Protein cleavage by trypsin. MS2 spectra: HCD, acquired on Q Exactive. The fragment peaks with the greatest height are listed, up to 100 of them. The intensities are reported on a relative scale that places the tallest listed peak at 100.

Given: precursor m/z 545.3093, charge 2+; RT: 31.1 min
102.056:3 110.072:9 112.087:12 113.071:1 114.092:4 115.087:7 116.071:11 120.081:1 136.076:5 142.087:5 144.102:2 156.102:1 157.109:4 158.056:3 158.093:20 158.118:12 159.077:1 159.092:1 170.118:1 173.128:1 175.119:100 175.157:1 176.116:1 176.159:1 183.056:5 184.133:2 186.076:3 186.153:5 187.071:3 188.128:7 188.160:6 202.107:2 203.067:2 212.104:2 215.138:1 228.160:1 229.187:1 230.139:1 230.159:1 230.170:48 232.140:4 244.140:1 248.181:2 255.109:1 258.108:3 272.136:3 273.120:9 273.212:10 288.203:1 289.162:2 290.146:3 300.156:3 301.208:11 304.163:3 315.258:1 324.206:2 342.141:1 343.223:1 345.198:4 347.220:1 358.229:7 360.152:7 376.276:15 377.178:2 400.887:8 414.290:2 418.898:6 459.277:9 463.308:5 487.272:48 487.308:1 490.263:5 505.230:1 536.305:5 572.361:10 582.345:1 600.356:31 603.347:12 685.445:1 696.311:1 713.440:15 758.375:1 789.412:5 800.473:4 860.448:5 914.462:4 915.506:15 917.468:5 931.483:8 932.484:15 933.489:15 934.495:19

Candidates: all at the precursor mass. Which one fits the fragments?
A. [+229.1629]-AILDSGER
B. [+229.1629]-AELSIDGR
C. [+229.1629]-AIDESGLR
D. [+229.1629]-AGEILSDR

Answer: D, [+229.1629]-AGEILSDR.

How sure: very strong
Labelled peaks: immonium E = 102.056, immonium R-NH3 = 112.087, y1-H2O = 157.109, y1-NH3 = 158.093, internal GE-CO = 159.077, y1 = 175.119, internal GE = 187.071, internal SD = 203.067, cleaved tag = 230.170, y2-H2O = 272.136, y2-NH3 = 273.120, a1 = 273.212, y2 = 290.146, internal GEI = 300.156, b1 = 301.208, b2 = 358.229, y3-NH3 = 360.152, y3 = 377.178, a3 = 459.277, b3 = 487.272, y4 = 490.263, precursor-H2O++ = 536.305, a4 = 572.361, b4-H2O = 582.345, b4 = 600.356, y5 = 603.347, a5 = 685.445, b5 = 713.440, y7 = 789.412, b6 = 800.473, b7 = 915.506